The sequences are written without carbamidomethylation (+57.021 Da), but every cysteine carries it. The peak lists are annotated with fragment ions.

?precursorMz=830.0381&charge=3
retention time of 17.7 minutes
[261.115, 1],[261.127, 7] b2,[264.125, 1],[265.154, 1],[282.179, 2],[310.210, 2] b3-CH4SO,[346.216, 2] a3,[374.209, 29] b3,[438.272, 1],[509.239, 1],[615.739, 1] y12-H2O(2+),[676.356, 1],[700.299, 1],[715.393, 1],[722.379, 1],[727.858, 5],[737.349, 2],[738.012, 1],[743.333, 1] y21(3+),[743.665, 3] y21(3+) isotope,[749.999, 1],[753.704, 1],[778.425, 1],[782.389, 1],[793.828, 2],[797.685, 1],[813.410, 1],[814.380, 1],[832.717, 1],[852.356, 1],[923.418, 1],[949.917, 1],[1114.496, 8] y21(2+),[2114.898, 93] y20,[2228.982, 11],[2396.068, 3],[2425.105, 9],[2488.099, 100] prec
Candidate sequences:
  M[Oxidation]LLPGFIDIHSHGAGGCDTCDAK (60%)
  other (40%)
Observed mass: 2487.092 Da

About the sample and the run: The biological material was derived from Akkermansia muciniphila ATCC BAA-835. The sample: strain: ATCC BAA-835; treatment: monoculture; medium: BHI base medium; material: cell pellet; time: 24 h. Digestion enzyme: trypsin. The data come from timsTOF Pro.